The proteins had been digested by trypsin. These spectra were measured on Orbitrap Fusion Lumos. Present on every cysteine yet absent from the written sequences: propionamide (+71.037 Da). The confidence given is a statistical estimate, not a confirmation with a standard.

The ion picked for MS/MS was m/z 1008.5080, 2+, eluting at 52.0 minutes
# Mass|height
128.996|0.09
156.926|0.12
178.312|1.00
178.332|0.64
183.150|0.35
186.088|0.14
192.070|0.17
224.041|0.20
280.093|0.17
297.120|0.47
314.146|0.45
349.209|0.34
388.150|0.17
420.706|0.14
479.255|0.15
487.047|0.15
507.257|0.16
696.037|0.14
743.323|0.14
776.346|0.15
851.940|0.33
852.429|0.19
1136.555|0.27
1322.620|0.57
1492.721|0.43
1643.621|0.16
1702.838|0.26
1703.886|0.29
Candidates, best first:
- QGQPIGLGEASNDTWITTK | 90%
Molecular formula: C87H138N24O31 | Calculated monoisotopic mass: 2014.9960 Da | Mass error: +2.7 ppm | Share of listed intensity explained: 44% | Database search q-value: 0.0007 | Precursor neutral mass: 2015.001 Da
Peak annotations:
- 186.088: b2
- 297.120: b3-17
- 314.146: b3
- 349.209: y3
- 507.257: b5-17
- 851.940: y16^2
- 1136.555: y10
- 1322.620: y12
- 1492.721: y14
- 1702.838: y16